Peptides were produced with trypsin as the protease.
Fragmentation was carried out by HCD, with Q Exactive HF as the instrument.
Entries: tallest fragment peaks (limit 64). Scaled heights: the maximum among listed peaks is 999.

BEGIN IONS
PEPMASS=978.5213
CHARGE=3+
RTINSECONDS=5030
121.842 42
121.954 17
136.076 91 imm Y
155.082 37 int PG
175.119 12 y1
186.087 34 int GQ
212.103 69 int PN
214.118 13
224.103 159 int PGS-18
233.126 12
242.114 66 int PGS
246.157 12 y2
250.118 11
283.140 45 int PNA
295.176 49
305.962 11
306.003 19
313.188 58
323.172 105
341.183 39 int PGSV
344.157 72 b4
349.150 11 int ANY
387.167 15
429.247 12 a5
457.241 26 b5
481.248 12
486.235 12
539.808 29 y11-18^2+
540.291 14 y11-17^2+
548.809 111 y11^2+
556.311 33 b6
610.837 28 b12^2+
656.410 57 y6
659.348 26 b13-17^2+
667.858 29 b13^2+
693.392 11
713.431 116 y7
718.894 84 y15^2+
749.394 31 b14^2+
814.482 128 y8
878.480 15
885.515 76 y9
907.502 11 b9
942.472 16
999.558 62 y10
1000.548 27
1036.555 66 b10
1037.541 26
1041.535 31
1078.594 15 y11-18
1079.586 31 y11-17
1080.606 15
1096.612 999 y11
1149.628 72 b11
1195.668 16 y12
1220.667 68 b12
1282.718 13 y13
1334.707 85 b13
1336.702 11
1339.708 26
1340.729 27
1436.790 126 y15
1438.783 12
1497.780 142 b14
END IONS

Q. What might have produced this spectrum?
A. {"TGGQIVITHEIANYPGSVPNATGPSLIAR": "99%"}

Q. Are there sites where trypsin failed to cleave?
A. None were missed.